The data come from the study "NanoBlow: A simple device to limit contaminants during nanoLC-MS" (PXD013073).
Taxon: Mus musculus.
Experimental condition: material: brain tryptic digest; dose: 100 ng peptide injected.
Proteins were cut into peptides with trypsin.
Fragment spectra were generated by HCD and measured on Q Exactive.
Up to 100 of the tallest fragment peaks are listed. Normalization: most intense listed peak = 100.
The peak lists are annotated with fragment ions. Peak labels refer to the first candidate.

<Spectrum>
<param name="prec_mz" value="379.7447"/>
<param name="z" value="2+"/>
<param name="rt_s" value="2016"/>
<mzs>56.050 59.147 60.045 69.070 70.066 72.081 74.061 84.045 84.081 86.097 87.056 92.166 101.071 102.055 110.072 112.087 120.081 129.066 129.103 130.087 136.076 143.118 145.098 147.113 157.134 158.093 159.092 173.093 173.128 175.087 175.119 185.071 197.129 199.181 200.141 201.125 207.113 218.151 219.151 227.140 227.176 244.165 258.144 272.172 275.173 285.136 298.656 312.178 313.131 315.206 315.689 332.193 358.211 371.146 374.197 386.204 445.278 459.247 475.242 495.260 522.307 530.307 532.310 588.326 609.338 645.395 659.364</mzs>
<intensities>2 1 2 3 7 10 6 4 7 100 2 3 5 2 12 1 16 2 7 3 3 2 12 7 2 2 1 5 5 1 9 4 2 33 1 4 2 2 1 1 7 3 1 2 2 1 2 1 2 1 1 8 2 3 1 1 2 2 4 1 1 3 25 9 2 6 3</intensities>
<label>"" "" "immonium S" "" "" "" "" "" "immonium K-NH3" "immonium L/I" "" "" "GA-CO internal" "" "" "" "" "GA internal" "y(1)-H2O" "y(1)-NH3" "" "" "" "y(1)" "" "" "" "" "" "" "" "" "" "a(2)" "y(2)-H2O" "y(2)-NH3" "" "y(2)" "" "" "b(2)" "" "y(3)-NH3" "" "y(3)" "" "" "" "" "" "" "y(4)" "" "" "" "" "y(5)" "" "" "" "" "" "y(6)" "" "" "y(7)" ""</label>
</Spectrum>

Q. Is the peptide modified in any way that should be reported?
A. No, there is none to report.

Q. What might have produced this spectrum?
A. IISIGGAK
Reliability: confident, 99%
Alternative assignments: none found

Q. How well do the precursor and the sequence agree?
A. Since the calculated m/z is 379.7422, the error works out to +6.7 ppm.

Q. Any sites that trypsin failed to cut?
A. None.

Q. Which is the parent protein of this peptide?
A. Homer protein homolog 3 (Homer3, Q99JP6), residues 50 to 57.